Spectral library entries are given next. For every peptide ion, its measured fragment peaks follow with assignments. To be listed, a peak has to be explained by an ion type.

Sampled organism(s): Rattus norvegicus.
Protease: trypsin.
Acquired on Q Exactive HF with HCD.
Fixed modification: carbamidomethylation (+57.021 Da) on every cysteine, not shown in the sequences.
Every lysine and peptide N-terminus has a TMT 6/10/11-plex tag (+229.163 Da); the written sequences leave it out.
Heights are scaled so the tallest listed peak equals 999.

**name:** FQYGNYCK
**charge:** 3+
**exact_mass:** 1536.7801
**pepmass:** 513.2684
M/Z|RelativeIntensity|Ion
101.071|61|imm Q
120.081|255|imm F
133.043|76|imm C(cam)
136.076|987|imm Y
230.171|690|cleaved tag
376.276|999|y1
505.298|469|b2
536.308|515|y2
668.363|147|b3
699.370|105|y3
725.383|178|b4
839.426|215|b5
P(correct): 99%

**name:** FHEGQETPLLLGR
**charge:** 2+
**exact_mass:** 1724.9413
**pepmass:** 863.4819
M/Z|RelativeIntensity|Ion
110.072|287|imm H
175.119|338|y1
230.171|999|cleaved tag
232.140|176|y2
328.198|79|y3-NH3
345.225|130|y3
349.244|193|a1
377.238|637|b1
486.302|85|a2
514.299|372|b2
529.760|87|b7++
578.290|73|b8++
634.829|242|b9++
643.341|380|b3
668.448|232|y6
675.365|215|y12++
691.365|100|b10++
769.501|251|y7
828.429|137|b5
854.478|212|precursor-H2O++
854.966|372|precursor-NH3++
898.525|105|y8
957.464|191|b6
1040.508|98|b7-H2O
1058.515|150|b7
1083.623|448|y10
1212.653|301|y11
1268.633|103|b9
1349.716|334|y12
P(correct): 99%